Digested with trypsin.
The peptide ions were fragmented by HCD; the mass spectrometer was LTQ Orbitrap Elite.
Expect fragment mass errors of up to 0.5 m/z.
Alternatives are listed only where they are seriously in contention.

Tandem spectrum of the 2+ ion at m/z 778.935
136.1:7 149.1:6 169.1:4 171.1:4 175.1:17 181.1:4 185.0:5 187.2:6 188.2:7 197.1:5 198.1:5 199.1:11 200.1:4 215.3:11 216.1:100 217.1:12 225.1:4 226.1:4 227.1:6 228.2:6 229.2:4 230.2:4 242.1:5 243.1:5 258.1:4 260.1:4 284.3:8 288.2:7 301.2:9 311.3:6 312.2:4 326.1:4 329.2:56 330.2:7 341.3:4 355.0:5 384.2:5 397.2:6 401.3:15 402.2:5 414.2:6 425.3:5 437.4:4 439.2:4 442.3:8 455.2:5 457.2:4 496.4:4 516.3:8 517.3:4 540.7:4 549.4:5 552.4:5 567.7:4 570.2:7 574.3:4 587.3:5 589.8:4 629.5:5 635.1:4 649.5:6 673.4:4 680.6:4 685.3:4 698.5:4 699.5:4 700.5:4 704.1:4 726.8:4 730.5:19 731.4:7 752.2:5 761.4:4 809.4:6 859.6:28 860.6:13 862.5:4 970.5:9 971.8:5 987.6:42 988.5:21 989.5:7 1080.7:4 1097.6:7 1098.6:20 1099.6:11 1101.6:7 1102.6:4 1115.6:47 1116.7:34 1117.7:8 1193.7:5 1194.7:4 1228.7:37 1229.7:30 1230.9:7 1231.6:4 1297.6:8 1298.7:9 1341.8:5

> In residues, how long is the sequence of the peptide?
Residues: 13.

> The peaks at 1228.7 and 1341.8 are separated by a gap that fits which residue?
The peaks are 113.1 apart, matching leucine or isoleucine (L/I) with residue mass 113.1.

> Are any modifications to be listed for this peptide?
No modification to report.

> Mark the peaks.
175.1 = y(1), 188.2 = a(2), 199.1 = b(2)-NH3, 216.1 = b(2), 288.2 = y(2), 301.2 = a(3), 329.2 = b(3), 384.2 = y(3)-NH3, 401.3 = y(3), 402.2 = y(3) iso1, 425.3 = b(4)-NH3, 442.3 = b(4), 516.3 = y(4), 517.3 = y(4) iso1, 552.4 = b(5)-H2O, 629.5 = y(5), 698.5 = b(6), 730.5 = y(6), 731.4 = y(6) iso1, 809.4 = b(7)-H2O, 859.6 = y(7), 860.6 = y(7) iso1, 970.5 = y(8)-NH3, 987.6 = y(8), 988.5 = y(8) iso1, 1097.6 = y(9)-H2O, 1098.6 = y(9)-NH3, 1099.6 = y(9)-NH3 iso1, 1115.6 = y(9), 1116.7 = y(9) iso1, 1228.7 = y(10), 1229.7 = y(10) iso1, 1341.8 = y(11)

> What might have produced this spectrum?
TNILQQETLDIIR (99%)

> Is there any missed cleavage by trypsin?
No, none.

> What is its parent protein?
endopeptidase La (Ccel_0802, B8I823, Ruminiclostridium cellulolyticum), residues 209 to 221.

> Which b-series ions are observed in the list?
b2, b3, b4 and b6.